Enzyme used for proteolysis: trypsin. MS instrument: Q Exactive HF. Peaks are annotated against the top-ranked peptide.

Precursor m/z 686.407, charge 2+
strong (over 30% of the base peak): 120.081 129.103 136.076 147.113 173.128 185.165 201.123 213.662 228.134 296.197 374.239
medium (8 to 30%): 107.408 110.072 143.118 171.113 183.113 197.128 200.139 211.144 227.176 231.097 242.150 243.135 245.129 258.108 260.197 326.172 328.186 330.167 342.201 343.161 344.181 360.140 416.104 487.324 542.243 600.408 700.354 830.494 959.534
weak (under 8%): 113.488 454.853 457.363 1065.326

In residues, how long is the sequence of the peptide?
12 residues in total.

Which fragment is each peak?
147.113 y1, 260.197 y2, 374.239 y3, 487.324 y4, 600.408 y5, 830.494 y7, 959.534 y8, 201.123 b2, 129.103 y1-H2O, 183.113 b2-H2O, 296.197 b3-H2O, 173.128 a2, 326.172 int. TEL-H2O, 330.167 int. VET, 342.201 int. IVE, 344.181 int. TEL, 360.140 int. ETE

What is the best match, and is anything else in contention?
LSIVETELLNLK [0.99]

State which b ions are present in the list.
b2.

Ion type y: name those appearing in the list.
y1, y2, y3, y4, y5, y7 and y8.

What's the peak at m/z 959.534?
The peak at m/z 959.534 is assigned to y8, which represents the last 8 residues (ETELLNLK), charge 1+.